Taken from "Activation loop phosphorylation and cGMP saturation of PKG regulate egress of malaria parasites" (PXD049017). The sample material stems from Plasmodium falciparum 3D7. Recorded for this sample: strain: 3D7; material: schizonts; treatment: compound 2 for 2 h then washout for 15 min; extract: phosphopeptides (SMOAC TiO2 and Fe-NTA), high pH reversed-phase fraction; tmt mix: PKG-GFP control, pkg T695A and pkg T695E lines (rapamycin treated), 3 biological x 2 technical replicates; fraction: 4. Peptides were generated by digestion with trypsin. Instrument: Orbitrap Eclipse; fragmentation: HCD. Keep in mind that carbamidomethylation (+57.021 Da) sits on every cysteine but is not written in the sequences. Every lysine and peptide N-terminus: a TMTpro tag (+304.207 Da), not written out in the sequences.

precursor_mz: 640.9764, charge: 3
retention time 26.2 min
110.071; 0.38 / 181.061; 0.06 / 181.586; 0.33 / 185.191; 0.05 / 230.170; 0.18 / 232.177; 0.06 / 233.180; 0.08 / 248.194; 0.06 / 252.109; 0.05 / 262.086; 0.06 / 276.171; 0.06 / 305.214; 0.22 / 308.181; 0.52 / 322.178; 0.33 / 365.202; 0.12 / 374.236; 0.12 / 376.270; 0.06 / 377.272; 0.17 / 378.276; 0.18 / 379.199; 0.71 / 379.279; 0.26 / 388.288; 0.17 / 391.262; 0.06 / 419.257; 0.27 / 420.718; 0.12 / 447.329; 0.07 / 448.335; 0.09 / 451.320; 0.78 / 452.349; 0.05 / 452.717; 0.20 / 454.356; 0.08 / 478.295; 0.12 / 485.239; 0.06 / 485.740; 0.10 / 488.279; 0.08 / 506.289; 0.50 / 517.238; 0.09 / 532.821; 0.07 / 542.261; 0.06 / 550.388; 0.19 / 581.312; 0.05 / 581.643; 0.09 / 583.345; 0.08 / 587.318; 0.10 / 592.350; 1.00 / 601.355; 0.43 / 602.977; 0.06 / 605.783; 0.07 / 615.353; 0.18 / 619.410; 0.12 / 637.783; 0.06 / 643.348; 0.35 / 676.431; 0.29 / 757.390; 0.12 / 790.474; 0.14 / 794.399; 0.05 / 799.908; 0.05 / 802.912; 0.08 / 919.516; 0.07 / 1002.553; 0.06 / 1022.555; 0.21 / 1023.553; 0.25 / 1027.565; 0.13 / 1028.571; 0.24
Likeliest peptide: NSHNM[Oxidation]ENGS[Phospho]VK
Conf.: 99%
Also possible: -
Modifications: oxidation on M5 and phosphorylation on S9
Intensity explained: 46%
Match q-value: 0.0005
Residues the ladder does not order: N7-S9
Peak annotations:
ion	m/z
y1	451.320
b4^2	379.199
b2	506.289
immonium H	110.071
b3	643.348
b3^2	322.178
y4-98	676.431
b1	419.257
cleaved tag	305.214
b5^2	452.717
y2	550.388
a3	615.353
y5-98	790.474
b4	757.390
y3-98	619.410
a2	478.295
b6^2	517.238
b2-18	488.279
y6-98	919.516
a1	391.262
internal-NM[Oxidation]	262.086
internal-HN	252.109